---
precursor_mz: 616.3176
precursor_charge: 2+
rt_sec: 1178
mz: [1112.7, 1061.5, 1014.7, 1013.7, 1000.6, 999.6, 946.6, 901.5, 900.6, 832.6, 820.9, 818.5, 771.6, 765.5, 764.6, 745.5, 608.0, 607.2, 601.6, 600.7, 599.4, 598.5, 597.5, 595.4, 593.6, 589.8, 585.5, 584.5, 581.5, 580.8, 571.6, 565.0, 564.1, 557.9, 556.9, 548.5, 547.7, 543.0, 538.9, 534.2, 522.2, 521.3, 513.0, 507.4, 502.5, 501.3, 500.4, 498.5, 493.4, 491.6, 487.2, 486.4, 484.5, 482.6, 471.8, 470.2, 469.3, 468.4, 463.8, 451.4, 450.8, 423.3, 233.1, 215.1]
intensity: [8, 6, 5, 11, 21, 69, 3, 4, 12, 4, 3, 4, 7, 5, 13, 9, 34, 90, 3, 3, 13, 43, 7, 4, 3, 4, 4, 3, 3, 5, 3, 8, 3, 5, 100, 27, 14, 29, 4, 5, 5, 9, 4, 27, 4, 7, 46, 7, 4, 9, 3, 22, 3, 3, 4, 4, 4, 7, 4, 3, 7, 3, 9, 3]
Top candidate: VADNSGAREVLT (prob. 99%)
Modified residues: none
Calculated monoisotopic mass: 1230.6204 Da
Precursor mass error: +0.2 ppm
Cleavages seen: 8 of 11
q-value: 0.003
Source protein: Large ribosomal subunit protein uL14 (rplN, P12875)
Residues: 10-21
Taxon: Bacillus subtilis
Neutral mass: 1230.621 Da
Fragment assignments:
  215.1 y2-H2O
  233.1 y2
  470.2 b5-NH3
  500.4 b10^2+
  556.9 b11^2+
  597.5 b7-H2O
  607.2 precursor-H2O^2+
  745.5 y7
  771.6 b8
  832.6 y8
  900.6 b9
  901.5 b9 13C
  946.6 y9
  999.6 b10
  1000.6 b10 13C
  1061.5 y10
  1112.7 b11

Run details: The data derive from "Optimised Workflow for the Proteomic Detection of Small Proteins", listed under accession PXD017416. Species sampled: Bacillus subtilis subsp. subtilis str. 168. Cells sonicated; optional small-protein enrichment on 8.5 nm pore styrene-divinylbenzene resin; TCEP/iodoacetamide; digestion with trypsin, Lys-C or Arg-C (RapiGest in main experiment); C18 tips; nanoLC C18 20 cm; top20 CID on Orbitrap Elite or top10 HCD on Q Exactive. Digestion of the proteins employed trypsin. Fragmentation type: CID. Fragment m/z values are accurate only to about 0.5.